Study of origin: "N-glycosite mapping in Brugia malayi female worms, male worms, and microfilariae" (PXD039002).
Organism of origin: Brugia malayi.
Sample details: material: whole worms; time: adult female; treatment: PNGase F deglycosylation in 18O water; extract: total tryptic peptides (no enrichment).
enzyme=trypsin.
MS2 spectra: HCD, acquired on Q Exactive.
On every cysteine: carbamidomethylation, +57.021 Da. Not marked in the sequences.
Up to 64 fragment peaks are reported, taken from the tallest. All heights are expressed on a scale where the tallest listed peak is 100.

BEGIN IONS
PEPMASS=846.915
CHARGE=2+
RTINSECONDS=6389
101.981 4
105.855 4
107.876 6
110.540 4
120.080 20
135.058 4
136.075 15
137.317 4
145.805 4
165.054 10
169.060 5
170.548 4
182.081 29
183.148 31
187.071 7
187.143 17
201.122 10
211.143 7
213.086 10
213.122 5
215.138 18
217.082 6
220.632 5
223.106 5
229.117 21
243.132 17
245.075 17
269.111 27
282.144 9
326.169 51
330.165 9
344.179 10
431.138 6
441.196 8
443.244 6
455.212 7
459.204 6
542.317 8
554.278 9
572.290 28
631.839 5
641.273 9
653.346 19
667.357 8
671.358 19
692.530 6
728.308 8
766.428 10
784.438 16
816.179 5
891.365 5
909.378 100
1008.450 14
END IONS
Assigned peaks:
y8: 909.378
b3-H2O: 326.169
internal PI-CO: 183.148
y1: 182.081
b5: 572.290
y2: 269.111
internal ID: 229.117
a2: 215.138
internal DE: 245.075
b2: 243.132
b7: 784.438
Imm-Y: 136.075
y9: 1008.450
internal ID-CO: 201.122
b3: 344.179
b7-H2O: 766.428
internal TID: 330.165
b5-H2O: 554.278
internal PIDEGE: 641.273
b6-H2O: 667.357
internal PI: 211.143
internal PIDE: 455.212
internal EG: 187.071
internal DEGE: 431.138
internal ES: 217.082
internal TIDI: 443.244
internal ETID: 459.204
y8-H2O: 891.365
internal EG-H2O: 169.060
Ranking:
  IETIDIVPIDEGESY (98%)
Modified residues: none; Chemical formula: C75H117N15O29; Theoretical neutral mass: 1691.8142 Da; Explained intensity: 72%; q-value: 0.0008; Neutral mass: 1691.815 Da; Peptide ends: one end was not made by the enzyme